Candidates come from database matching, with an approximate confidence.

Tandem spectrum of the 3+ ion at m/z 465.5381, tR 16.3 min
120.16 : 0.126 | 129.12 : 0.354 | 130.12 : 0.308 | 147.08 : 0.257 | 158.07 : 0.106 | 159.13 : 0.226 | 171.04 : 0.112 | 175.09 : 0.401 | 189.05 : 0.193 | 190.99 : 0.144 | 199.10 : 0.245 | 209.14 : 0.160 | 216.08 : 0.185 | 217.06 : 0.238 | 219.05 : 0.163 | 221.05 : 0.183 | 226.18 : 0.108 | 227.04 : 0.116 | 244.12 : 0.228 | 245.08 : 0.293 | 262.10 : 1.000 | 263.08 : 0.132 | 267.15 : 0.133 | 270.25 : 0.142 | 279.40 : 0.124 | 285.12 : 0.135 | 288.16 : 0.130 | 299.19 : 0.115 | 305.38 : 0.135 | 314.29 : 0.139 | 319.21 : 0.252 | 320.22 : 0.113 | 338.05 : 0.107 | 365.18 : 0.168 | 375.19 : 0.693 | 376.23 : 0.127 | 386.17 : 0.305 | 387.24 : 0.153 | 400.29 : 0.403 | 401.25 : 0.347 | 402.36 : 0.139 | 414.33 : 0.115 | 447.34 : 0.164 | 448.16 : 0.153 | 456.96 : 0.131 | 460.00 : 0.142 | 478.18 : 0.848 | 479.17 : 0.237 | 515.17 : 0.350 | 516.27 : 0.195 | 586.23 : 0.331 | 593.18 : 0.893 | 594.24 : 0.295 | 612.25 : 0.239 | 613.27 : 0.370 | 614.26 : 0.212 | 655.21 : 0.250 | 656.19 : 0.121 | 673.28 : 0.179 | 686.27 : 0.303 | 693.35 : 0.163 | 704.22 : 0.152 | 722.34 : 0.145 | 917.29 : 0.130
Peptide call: TFHEASEDCISR
How sure: high, 99%
Chemical formula: C57H87N17O22S
Calculated monoisotopic mass: 1393.5932 Da
Share of listed intensity explained: 47%
From protein: Tetranectin (CLEC3B, P05452)
Protein positions: 90-101
Taxon: Homo sapiens
Peak annotations:
* 120.16 = imm(F)
* 158.07 = y1-17
* 175.09 = y1
* 221.05 = a2
* 244.12 = y2-18
* 245.08 = y2-17
* 262.10 = y2
* 375.19 = y3
* 376.23 = y3 M+1
* 386.17 = b3
* 478.18 = y4
* 479.17 = y4 M+1
* 515.17 = b4
* 586.23 = b5
* 593.18 = y5
* 594.24 = y5 M+1
* 655.21 = b6-18
* 656.19 = b6-18 M+1
* 673.28 = b6
* 722.34 = y6
* 917.29 = b8

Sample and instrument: Organism of origin: Homo sapiens. Sample details: material: cerebrospinal fluid; clinical group: non-pregnant. Digest: trypsin. Instrument: Orbitrap Fusion Lumos, HCD. Fragment m/z values are accurate only to about 0.5.